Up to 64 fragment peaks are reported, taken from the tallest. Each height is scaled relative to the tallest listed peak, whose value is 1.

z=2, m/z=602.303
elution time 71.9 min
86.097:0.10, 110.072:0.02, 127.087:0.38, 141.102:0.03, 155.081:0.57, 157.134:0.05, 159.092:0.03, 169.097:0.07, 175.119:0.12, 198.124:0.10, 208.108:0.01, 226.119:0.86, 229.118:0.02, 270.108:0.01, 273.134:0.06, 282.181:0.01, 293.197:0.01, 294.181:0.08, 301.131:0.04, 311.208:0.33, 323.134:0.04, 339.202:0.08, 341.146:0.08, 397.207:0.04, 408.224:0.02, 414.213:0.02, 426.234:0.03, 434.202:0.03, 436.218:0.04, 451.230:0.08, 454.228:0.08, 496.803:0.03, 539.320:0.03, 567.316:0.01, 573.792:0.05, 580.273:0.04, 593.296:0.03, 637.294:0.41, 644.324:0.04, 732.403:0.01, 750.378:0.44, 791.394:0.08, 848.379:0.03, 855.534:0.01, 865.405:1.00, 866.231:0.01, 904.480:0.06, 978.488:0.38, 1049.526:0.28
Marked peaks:
m/z 175.119: y1
m/z 451.230: y3
m/z 580.273: y4
m/z 637.294: y5
m/z 750.378: y6
m/z 865.405: y7
m/z 978.488: y8
m/z 1049.526: y9
m/z 573.792: y10 2+
m/z 155.081: b2
m/z 226.119: b3
m/z 339.202: b4
m/z 454.228: b5
m/z 567.316: b6
m/z 434.202: y3-NH3
m/z 848.379: y7-NH3
m/z 208.108: b3-H2O
m/z 436.218: b5-H2O
m/z 127.087: a2
m/z 198.124: a3
m/z 311.208: a4
m/z 426.234: a5
m/z 539.320: a6
m/z 593.296: prec-H2O 2+
m/z 141.102: internal PA-CO
m/z 169.097: internal PA
m/z 229.118: internal ID
m/z 282.181: internal PAI
m/z 397.207: internal PAID
m/z 86.097: imm L/I
Candidate: GPAIDLGEFER
Confidence in the match: high, 99%
Alternatives: none close
Modified residues: none
Matched intensity: 89%
Bonds covered: 9 of 10
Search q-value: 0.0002
Precursor neutral mass: 1202.591 Da

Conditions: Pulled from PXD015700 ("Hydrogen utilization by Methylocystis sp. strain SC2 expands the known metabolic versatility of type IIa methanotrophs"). The sample was sourced from Methylocystis hydrogenophila. Sample conditions: strain: SC2; material: cells. The protease here was trypsin. Which instrument? Q Exactive.